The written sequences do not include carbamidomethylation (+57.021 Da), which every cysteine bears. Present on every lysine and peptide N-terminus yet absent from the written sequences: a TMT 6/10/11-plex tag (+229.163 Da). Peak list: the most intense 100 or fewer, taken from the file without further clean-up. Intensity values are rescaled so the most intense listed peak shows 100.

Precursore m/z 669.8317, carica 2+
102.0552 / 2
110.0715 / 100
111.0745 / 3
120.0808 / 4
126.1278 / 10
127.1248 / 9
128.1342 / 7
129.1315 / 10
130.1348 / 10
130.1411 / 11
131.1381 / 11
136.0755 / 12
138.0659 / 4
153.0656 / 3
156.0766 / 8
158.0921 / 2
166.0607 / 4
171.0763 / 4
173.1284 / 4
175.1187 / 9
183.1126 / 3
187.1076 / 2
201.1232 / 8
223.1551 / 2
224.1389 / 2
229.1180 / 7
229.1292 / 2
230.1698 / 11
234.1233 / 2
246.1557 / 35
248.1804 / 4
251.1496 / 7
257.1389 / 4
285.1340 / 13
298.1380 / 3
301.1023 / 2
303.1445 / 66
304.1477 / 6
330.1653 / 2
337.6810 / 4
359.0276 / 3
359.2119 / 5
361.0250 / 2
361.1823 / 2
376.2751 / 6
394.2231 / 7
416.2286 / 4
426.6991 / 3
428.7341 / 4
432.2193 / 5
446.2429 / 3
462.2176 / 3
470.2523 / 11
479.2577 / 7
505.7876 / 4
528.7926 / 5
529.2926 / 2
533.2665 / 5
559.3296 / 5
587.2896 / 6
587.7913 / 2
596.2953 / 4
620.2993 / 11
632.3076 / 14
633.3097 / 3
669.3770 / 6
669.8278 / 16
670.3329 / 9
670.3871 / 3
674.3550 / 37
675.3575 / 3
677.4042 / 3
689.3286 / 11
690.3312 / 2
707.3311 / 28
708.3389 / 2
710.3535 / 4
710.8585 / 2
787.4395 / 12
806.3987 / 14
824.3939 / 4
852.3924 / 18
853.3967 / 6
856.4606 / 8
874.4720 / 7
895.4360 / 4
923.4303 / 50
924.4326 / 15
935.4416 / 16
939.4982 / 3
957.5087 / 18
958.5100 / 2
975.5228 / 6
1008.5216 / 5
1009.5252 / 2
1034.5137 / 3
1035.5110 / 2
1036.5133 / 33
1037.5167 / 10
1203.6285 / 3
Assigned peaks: 102.06 = imm. E | 110.07 = imm. H | 111.07 = imm. H isotope | 120.08 = imm. F | 126.13 = tag reporter | 127.12 = tag reporter | 128.13 = tag reporter | 129.13 = tag reporter | 130.13 = tag reporter | 130.14 = tag reporter | 131.14 = tag reporter | 136.08 = imm. Y | 223.16 = int(IH-CO) | 230.17 = intact tag | 251.15 = int(IH) | 285.13 = y2-H2O | 303.14 = y2 | 304.15 = y2 isotope | 359.21 = b1 | 416.23 = y3 | 587.29 = b9^2 | 587.79 = b9^2 isotope | 632.31 = b4 | 633.31 = b4 isotope | 669.83 = precursor^2 | 670.33 = precursor^2 isotope | 689.33 = b5 | 690.33 = b5 isotope | 824.39 = a6 | 852.39 = b6 | 853.40 = b6 isotope | 895.44 = a7 | 923.43 = b7 | 924.43 = b7 isotope | 1008.52 = a8 | 1009.53 = a8 isotope | 1036.51 = b8 | 1037.52 = b8 isotope
Top candidate: ETGDGYAIHF
Probability: 99%
PTMs: only the fixed ones | Molecular formula: C58[13C]4H88N13[15N]O19 | Error: +2.5 ppm | Explained intensity: 57% | Bonds covered: 7 of 9 | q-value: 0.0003 | Specificity: one end was not made by the enzyme | Residues whose order the peaks leave open: T2-D4

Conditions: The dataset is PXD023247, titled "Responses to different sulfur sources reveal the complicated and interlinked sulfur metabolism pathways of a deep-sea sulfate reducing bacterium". Derived from Oceanidesulfovibrio marinus. Conditions of this sample: run type: fraction series; strain: CS1; material: cells. Cleaved with trypsin. Mass spectrometer: Q Exactive Plus. Fragmentation method: HCD.